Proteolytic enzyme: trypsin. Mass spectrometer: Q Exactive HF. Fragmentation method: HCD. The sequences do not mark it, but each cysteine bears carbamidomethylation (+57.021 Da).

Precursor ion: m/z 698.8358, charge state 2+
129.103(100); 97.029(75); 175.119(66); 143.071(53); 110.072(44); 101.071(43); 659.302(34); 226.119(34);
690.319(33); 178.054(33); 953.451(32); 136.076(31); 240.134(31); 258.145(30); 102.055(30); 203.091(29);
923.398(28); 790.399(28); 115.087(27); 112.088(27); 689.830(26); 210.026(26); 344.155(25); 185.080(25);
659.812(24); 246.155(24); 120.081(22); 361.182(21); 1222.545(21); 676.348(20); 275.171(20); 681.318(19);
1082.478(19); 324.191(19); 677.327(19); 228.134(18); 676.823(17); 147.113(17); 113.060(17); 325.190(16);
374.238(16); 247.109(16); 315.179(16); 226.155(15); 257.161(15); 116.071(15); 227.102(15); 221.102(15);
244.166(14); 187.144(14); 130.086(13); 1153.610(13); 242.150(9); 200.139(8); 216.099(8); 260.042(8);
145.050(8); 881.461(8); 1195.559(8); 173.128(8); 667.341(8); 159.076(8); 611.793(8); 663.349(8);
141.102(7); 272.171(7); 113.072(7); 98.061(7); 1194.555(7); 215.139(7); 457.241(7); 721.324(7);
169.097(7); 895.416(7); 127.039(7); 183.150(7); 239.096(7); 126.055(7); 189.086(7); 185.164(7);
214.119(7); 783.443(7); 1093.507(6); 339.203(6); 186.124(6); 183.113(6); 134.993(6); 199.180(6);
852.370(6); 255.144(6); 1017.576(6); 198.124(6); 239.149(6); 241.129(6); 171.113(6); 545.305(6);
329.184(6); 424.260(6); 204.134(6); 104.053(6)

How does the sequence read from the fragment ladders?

For the precursor at m/z 698.8358 in charge state 2+, the neutral mass is 1395.657 Da.

y fragments, read from the C-terminus, starting with one water and one proton (19.018):
y1 175.119: +156.101 = R
y ion 361.182: +186.063 = a gap that fits W, or A + D, or E + G (order open)
y ion 545.305: +184.123 = a gap that fits A + L/I (order open)
y ion 676.348: +131.043 = M
y ion 790.399: +114.051 = N
y ion 953.451: +163.052 = Y
y ion 1082.478: +129.027 = E
How far from the last y ion to MH+? 314.19 = a gap that fits K + W (order open)

b series, read from the N-terminus, starting from a proton (1.007):
b2 159.076: +158.069 = a gap that fits A + S, or G + T (order open)
b3 315.179: +156.103 = R
b ion 721.324: +406.145 = a gap that this step does not resolve
b ion 852.370: +131.046 = M
b ion 923.398: +71.028 = A
b ion 1093.507: +170.109 = a gap that fits A + V, or G + L/I (order open)
b ion 1222.545: +129.038 = E
From the final b ion to the full peptide (MH+, water subtracted): 156.11 = R

Given the precursor mass, the b ion at 923.398 and the y ion at 361.182 break bonds that are 113.09 apart: L/I
Given the precursor mass, the b ion at 1093.507 and the y ion at 361.182 break bonds that are 57.02 apart: G

Putting the steps together: {158.069}REYNMALGER. This is not a full sequence. L stands for leucine or isoleucine, which have the same mass.

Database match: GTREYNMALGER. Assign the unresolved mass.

GT weighs 158.069, for the gap of 158.069.
The peptide's calculated mass is 1395.656 Da.

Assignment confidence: 99%
Assigned peaks:
Imm-E: 102.055
Imm-M: 104.053
Imm-R-NH3: 112.088
Imm-Y: 136.076
b2: 159.076
y1: 175.119
ALG internal: 242.150
b3: 315.179
y3-NH3: 344.155
y3: 361.182
y4-NH3: 457.241
y5: 545.305
y6: 676.348
p-H2O^2: 689.830
p-NH3^2: 690.319
b6: 721.324
y7: 790.399
b7: 852.370
b8: 923.398
y8: 953.451
y9: 1082.478
b10: 1093.507
a11: 1194.555
a11 iso1: 1195.559
b11: 1222.545